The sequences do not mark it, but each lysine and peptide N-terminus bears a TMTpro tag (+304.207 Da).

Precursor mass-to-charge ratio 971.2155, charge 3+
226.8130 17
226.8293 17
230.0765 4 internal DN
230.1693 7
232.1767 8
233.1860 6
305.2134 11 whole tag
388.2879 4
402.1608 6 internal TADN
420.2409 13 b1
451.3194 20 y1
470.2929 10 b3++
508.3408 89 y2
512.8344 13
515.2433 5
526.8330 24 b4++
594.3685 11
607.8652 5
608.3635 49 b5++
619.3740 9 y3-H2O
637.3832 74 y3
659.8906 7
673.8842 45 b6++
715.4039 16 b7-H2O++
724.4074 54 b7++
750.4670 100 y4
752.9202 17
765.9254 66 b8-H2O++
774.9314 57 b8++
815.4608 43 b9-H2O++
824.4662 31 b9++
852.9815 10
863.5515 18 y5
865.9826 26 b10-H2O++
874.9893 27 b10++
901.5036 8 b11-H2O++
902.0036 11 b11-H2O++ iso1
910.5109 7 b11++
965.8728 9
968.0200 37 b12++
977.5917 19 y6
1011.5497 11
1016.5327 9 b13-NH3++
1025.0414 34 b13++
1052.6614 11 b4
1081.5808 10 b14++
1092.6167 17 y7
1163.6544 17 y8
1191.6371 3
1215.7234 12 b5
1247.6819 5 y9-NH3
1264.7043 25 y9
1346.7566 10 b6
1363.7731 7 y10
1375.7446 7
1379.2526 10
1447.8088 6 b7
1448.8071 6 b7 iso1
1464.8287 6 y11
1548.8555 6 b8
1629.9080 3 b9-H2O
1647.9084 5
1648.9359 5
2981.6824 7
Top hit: DKSLYMTTVTADNILEGK 99%
Formula: C110[13C]21H218N24[15N]6O40S; Calculated mass: 2910.6194 Da; Error: +1.8 ppm; Precursor neutral mass: 2910.625 Da

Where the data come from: Digestion of the proteins employed trypsin. Data were collected on Orbitrap Fusion Lumos.